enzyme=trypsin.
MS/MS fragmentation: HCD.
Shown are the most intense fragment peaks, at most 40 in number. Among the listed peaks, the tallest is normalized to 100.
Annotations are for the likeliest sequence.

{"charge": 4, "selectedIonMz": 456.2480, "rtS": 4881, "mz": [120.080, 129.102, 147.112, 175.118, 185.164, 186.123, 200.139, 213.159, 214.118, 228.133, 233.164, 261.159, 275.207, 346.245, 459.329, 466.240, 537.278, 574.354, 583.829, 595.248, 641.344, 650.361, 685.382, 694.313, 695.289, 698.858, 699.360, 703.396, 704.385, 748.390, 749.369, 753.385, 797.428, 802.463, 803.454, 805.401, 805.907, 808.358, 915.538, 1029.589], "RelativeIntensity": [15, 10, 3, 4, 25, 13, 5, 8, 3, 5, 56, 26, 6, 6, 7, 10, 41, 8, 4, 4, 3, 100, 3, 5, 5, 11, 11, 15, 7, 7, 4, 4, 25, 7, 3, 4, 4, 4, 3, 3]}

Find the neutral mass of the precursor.
The value is 1820.963 Da, the product of (m/z − 1.00728) and 4.

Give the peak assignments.
- 537.278: y14(3+)
- 185.164: a2
- 703.396: y6
- 699.360: y12(2+) isotope
- 698.858: y12(2+)
- 129.102: y1-H2O
- 466.240: y12(3+)
- 213.159: b2
- 574.354: y5
- 459.329: y4
- 802.463: y7
- 748.390: y13(2+)
- 346.245: y3
- 275.207: y2
- 805.907: y14(2+) isotope
- 583.829: y10(2+)
- 805.401: y14(2+)
- 641.344: y11(2+)
- 147.112: y1
- 685.382: y6-H2O
- 1029.589: y9
- 915.538: y8

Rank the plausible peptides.
VLNVDDHNLVEDLAKK
P(correct): 0.99

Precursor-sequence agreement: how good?
The computed m/z is 456.2481; the error is therefore -0.2 ppm.

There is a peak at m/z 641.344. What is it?
m/z 641.344 is y11(2+): the last 11 residues (DHNLVEDLAKK), charge 2+.

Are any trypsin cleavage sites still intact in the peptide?
Count: 1. Location: after K15.

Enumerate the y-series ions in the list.
y1, y2, y3, y4, y5, y6, y7, y8, y9, y10, y11, y12, y13 and y14.